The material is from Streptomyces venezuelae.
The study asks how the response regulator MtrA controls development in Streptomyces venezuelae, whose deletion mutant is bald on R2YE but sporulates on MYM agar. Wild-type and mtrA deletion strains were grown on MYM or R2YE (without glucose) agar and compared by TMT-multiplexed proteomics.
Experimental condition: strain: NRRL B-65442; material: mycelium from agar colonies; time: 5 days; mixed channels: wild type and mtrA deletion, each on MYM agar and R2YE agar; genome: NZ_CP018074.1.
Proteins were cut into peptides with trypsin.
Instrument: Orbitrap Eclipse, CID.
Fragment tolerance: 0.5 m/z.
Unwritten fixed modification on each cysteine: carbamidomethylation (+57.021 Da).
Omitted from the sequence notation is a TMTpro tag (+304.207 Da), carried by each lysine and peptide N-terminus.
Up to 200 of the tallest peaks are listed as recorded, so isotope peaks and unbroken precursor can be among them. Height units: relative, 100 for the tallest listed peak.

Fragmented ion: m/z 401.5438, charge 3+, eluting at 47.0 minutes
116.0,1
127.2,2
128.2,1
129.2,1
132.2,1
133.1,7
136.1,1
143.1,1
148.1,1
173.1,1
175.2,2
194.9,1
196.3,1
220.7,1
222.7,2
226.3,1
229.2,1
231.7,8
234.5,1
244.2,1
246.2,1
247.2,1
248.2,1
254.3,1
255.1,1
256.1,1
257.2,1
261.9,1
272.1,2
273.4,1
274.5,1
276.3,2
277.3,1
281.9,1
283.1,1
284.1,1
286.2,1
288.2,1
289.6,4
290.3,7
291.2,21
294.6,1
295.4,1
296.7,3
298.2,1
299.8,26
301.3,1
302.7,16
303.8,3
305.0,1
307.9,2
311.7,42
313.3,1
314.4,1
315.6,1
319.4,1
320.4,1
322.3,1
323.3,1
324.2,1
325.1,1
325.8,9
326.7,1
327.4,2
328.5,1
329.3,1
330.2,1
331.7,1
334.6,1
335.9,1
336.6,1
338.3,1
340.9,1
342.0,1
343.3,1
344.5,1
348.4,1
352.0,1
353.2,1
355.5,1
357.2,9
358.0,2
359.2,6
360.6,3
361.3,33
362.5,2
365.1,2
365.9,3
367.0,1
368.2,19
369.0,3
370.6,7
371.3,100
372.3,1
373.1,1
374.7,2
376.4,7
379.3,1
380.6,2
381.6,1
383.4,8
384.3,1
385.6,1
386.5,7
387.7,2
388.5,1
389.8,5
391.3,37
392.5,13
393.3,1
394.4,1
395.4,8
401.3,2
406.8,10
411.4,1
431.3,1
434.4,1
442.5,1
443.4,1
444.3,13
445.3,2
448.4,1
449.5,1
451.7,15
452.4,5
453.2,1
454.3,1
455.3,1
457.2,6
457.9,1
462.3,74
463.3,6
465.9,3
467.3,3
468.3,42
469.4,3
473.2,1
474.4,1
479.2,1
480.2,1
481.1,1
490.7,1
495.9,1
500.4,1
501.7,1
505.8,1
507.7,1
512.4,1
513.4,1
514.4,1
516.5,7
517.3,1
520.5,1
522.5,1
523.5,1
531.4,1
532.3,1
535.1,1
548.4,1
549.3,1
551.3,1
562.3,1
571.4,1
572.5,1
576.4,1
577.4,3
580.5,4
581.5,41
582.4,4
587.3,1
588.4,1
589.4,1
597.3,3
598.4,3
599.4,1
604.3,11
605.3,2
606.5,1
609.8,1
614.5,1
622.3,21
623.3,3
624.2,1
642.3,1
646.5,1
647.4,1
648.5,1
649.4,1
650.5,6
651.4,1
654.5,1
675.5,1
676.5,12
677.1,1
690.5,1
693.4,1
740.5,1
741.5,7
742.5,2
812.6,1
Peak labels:
y4²⁺	231.7
y2	290.3
b2²⁺	291.2
y5-H2O²⁺	302.7
y5²⁺	311.7
y6²⁺	368.2
b3²⁺	371.3
y3	391.3
y3+i	392.5
b4²⁺	406.8
y4-H2O	444.3
y4-H2O+i	445.3
y4	462.3
y4+i	463.3
b1	468.3
b1+i	469.4
b2	581.5
b2+i	582.4
y5-H2O	604.3
y5	622.3
y5+i	623.3
b3	741.5
b3+i	742.5
Assignment: YLCATDR
Probability correct: 0.99
Mods: only the fixed ones; Formula: C45[13C]7H84N12[15N]2O16S; Theoretical neutral mass: 1201.6086 Da; Error: +0.8 ppm; Matched intensity: 60%; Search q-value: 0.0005; Source protein: MarR family transcriptional regulator (DEJ46_19610, A0A5P2ASG9); Residues: 93-99; Protein's organism: Streptomyces venezuelae; Order not fixed by the main ion series: D6-R7